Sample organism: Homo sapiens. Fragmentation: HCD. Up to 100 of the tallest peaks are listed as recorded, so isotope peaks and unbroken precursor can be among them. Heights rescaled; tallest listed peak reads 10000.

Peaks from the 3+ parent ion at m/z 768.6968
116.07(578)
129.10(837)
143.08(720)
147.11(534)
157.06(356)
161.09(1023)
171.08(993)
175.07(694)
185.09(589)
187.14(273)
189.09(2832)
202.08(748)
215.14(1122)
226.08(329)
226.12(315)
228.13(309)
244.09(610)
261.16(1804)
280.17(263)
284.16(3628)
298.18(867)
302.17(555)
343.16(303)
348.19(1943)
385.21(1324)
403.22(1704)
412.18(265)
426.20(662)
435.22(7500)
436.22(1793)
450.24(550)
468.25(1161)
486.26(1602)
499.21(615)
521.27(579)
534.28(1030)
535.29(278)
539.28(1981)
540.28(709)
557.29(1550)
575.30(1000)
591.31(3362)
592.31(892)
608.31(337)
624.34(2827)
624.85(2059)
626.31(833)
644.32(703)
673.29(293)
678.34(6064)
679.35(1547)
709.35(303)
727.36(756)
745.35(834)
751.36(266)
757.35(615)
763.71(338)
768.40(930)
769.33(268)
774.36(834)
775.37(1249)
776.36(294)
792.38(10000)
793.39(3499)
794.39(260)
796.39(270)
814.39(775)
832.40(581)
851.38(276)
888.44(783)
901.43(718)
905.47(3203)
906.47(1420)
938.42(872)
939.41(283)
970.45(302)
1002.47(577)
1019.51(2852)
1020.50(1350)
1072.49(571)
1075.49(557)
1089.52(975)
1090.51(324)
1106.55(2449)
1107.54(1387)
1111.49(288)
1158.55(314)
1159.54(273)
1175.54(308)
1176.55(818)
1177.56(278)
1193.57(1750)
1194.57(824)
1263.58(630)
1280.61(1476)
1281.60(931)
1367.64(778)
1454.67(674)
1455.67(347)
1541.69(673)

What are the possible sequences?
1. STLTTASTSSSSSSNLNSGVSSNK (prob. 0.99)

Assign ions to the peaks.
[(129.10, "y1-H2O"), (147.11, "y1"), (157.06, "internal SS-H2O"), (161.09, "a2"), (171.08, "b2-H2O"), (175.07, "internal SS"), (187.14, "internal TL-CO"), (189.09, "b2"), (202.08, "internal SN"), (215.14, "internal TL"), (228.13, "internal NL"), (261.16, "y2"), (284.16, "b3-H2O"), (302.17, "b3"), (348.19, "y3"), (385.21, "b4-H2O"), (403.22, "b4"), (435.22, "y4"), (436.22, "y4 13C"), (486.26, "b5-H2O"), (534.28, "y5"), (557.29, "b6-H2O"), (575.30, "b6"), (591.31, "y6"), (592.31, "y6 13C"), (644.32, "b7-H2O"), (678.34, "y7"), (679.35, "y7 13C"), (792.38, "y8"), (793.39, "y8 13C"), (794.39, "y8 13C2"), (832.40, "b9-H2O"), (888.44, "y9-NH3"), (905.47, "y9"), (906.47, "y9 13C"), (1019.51, "y10"), (1089.52, "y11-NH3"), (1106.55, "y11"), (1107.54, "y11 13C"), (1176.55, "y12-NH3"), (1193.57, "y12"), (1194.57, "y12 13C"), (1263.58, "y13-NH3"), (1280.61, "y13"), (1281.60, "y13 13C"), (1367.64, "y14"), (1454.67, "y15"), (1455.67, "y15 13C"), (1541.69, "y16")]